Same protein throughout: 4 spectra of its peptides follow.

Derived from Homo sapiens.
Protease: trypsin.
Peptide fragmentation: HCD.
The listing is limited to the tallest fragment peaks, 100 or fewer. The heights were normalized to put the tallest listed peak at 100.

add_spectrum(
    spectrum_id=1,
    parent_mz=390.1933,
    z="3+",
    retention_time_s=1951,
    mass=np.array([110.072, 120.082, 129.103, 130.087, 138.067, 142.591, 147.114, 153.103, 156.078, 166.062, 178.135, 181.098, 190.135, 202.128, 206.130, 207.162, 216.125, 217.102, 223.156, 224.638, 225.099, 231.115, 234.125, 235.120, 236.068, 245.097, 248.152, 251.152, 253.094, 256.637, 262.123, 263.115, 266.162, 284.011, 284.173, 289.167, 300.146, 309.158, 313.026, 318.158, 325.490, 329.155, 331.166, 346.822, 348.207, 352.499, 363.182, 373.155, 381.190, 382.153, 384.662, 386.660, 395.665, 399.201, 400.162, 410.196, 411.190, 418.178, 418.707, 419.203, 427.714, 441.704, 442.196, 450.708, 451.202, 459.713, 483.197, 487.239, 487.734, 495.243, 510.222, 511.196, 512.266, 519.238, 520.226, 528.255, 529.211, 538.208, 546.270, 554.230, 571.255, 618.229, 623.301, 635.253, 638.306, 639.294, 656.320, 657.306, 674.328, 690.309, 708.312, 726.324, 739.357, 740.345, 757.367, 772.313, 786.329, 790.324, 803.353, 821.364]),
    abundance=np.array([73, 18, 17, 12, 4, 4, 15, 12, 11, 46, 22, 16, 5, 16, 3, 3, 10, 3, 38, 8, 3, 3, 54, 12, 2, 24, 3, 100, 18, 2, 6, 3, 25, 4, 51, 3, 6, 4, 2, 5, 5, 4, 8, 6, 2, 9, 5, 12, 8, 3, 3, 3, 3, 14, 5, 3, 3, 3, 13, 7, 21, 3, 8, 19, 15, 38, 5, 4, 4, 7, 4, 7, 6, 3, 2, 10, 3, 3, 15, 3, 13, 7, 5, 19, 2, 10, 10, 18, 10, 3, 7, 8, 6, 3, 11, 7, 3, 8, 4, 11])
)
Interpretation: LHPM(ox)QFDHK
Confidence in the match: 99%
Peak identities: 147.114 = y1, 284.173 = y2, 142.591 = y2(2+), 399.201 = y3, 546.270 = y4, 674.328 = y5, 821.364 = y6, 411.190 = y6(2+), 459.713 = y7(2+), 352.499 = y8(3+), 251.152 = b2, 348.207 = b3, 495.243 = b4, 623.301 = b5, 129.103 = y1-H2O, 130.087 = y1-NH3, 266.162 = y2-H2O, 381.190 = y3-H2O, 528.255 = y4-H2O, 656.320 = y5-H2O, 657.306 = y5-NH3, 329.155 = y5-NH3(2+), 757.367 = y6-CH4SO, 803.353 = y6-H2O, 427.714 = y7-CH4SO(2+), 450.708 = y7-H2O(2+), 451.202 = y7-NH3(2+), 519.238 = y8-H2O(2+), 223.156 = a2, 217.102 = int. PM(ox)-CO, 225.099 = int. DH-CO, 235.120 = int. HP, 245.097 = int. PM(ox), 253.094 = int. DH, 373.155 = int. PM(ox)Q, 382.153 = int. HPM(ox), 400.162 = int. FDH, 520.226 = int. PM(ox)QF, 635.253 = int. PM(ox)QFD, 772.313 = int. PM(ox)QFDH, 110.072 = imm H, 120.082 = imm F

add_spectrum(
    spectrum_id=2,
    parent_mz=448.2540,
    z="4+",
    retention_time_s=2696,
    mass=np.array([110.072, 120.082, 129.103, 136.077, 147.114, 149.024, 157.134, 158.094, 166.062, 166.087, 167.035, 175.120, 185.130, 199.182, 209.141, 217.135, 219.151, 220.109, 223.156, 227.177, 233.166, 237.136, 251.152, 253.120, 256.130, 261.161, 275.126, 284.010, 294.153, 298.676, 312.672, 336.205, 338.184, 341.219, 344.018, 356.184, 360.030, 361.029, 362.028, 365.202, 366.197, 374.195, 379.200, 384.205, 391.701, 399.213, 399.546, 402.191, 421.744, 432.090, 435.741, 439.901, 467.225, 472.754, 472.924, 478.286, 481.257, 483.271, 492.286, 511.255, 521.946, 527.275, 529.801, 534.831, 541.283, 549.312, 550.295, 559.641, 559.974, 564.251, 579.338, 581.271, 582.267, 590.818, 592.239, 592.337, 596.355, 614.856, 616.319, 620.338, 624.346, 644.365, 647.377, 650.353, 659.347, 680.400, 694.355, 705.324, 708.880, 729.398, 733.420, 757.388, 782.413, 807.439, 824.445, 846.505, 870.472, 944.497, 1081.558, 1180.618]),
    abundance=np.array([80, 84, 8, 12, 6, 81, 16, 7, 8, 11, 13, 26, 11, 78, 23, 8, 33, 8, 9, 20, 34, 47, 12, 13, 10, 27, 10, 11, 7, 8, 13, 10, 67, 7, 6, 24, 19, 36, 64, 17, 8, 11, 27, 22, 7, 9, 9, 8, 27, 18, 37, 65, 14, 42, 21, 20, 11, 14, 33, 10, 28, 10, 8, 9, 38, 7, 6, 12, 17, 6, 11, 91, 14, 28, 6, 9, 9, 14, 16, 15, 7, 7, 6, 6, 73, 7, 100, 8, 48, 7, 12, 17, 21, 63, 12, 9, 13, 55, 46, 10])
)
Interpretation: LLFVHVHHLINEYR
Confidence in the match: 99%
Peak identities: 175.120 = y1, 338.184 = y2, 467.225 = y3, 581.271 = y4, 694.355 = y5, 807.439 = y6, 944.497 = y7, 472.754 = y7(2+), 1081.558 = y8, 541.283 = y8(2+), 1180.618 = y9, 590.818 = y9(2+), 659.347 = y10(2+), 439.901 = y10(3+), 708.880 = y11(2+), 472.924 = y11(3+), 782.413 = y12(2+), 521.946 = y12(3+), 559.641 = y13(3+), 227.177 = b2, 846.505 = b7, 492.286 = b8(2+), 158.094 = y1-NH3, 199.182 = a2, 209.141 = int. VH-CO, 223.156 = int. HL-CO, 233.166 = int. LF-CO, 237.136 = int. VH, 251.152 = int. HL, 261.161 = int. LF, 275.126 = int. HH, 336.205 = int. VHV, 341.219 = int. LIN, 374.195 = int. HVH, 384.205 = int. FVH, 483.271 = int. FVHV, 511.255 = int. HVHH, 110.072 = imm H, 120.082 = imm F, 136.077 = imm Y, 559.974 = y13(3+) 13C

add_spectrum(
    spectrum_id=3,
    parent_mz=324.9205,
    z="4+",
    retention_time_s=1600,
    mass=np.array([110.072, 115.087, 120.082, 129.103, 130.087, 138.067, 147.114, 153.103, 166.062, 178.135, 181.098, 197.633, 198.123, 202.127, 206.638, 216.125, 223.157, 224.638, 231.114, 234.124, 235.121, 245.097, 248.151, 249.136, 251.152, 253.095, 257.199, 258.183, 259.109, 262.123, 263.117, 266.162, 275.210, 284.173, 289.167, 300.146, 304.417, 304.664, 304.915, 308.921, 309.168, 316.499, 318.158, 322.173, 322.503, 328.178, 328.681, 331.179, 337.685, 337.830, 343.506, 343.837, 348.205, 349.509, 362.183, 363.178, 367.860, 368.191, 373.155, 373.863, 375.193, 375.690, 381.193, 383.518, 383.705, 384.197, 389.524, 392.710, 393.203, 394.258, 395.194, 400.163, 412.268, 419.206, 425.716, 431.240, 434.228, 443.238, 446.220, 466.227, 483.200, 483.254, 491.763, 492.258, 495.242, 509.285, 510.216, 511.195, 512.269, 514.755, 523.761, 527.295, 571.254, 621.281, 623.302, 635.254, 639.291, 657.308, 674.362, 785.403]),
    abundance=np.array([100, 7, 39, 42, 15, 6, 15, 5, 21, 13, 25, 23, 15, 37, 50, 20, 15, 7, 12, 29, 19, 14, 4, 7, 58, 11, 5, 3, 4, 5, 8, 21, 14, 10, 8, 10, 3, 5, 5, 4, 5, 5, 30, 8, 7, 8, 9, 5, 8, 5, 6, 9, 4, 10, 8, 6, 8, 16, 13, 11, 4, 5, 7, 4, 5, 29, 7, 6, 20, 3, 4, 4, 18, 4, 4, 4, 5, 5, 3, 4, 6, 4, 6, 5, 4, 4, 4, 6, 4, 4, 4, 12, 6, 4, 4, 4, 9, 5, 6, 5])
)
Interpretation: LHPM(ox)QFDHKK
Confidence in the match: 99%
Peak identities: 147.114 = y1, 275.210 = y2, 412.268 = y3, 206.638 = y3(2+), 527.295 = y4, 674.362 = y5, 337.685 = y5(2+), 523.761 = y8(2+), 349.509 = y8(3+), 395.194 = y9(3+), 251.152 = b2, 348.205 = b3, 495.242 = b4, 623.302 = b5, 129.103 = y1-H2O, 130.087 = y1-NH3, 257.199 = y2-H2O, 258.183 = y2-NH3, 394.258 = y3-H2O, 198.123 = y3-NH3(2+), 509.285 = y4-H2O, 328.681 = y5-H2O(2+), 785.403 = y6-NH3, 392.710 = y6-H2O(2+), 393.203 = y6-NH3(2+), 466.227 = y7-H2O(2+), 491.763 = y8-CH4SO(2+), 514.755 = y8-H2O(2+), 431.240 = b4-CH4SO, 223.157 = a2, 308.921 = prec-CH4SO(4+), 373.155 = int. PM(ox)Q, 381.193 = int. DHK, 400.163 = int. FDH, 510.216 = int. HPM(ox)Q, 635.254 = int. PM(ox)QFD, 110.072 = imm H, 120.082 = imm F

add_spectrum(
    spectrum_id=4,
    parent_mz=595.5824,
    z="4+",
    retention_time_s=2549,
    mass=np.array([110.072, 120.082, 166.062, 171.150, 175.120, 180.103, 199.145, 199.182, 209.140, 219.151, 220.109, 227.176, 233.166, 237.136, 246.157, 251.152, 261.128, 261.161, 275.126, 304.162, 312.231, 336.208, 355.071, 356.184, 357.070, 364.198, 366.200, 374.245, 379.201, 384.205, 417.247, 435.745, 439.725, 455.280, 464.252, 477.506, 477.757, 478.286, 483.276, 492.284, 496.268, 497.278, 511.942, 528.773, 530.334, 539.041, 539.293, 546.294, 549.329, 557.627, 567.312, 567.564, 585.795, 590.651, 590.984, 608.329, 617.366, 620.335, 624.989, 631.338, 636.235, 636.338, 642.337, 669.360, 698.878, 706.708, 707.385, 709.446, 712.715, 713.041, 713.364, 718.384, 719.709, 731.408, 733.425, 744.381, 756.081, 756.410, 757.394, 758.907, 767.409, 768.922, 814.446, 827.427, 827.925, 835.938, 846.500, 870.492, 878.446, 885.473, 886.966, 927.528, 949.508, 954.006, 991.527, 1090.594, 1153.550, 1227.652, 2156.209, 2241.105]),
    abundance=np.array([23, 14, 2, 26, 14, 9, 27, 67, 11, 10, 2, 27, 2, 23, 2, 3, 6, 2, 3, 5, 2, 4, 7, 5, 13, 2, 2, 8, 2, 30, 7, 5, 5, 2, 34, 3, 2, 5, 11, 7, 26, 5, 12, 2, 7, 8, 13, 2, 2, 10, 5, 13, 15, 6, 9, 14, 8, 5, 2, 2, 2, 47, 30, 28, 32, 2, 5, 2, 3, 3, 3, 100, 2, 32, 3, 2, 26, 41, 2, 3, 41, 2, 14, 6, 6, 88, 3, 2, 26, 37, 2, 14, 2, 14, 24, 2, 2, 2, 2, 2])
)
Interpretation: LLFVHVHHLINEYRPHQAR
Confidence in the match: 99%
Peak identities: 175.120 = y1, 246.157 = y2, 608.329 = y5, 464.252 = y7(2+), 528.773 = y8(2+), 585.795 = y9(2+), 642.337 = y10(2+), 698.878 = y11(2+), 767.409 = y12(2+), 511.942 = y12(3+), 835.938 = y13(2+), 557.627 = y13(3+), 885.473 = y14(2+), 590.651 = y14(3+), 954.006 = y15(2+), 636.338 = y15(3+), 718.384 = y17(3+), 539.041 = y17(4+), 756.081 = y18(3+), 567.312 = y18(4+), 227.176 = b2, 374.245 = b3, 709.446 = b6, 846.500 = b7, 492.284 = b8(2+), 539.293 = b13(3+), 1153.550 = y9-NH3, 827.427 = y13-NH3(2+), 483.276 = b8-H2O(2+), 199.182 = a2, 209.140 = int. VH-CO, 233.166 = int. LF-CO, 237.136 = int. VH, 251.152 = int. HL, 261.161 = int. LF, 275.126 = int. HH, 336.208 = int. VHV, 384.205 = int. FVH, 110.072 = imm H, 120.082 = imm F, 567.564 = y18(4+) 13C, 590.984 = y14(3+) 13C, 756.410 = y18(3+) 13C, 827.925 = y13-NH3(2+) 13C

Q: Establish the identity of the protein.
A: Mediator of RNA polymerase II transcription subunit 7 (MED7, O43513).

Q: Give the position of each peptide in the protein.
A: LHPMQFDHK (67-75), LHPMQFDHKK (67-76), LLFVHVHHLINEYR (114-127), LLFVHVHHLINEYRPHQAR (114-132).

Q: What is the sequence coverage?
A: They cover 12% of the protein, 29 of its 233 residues.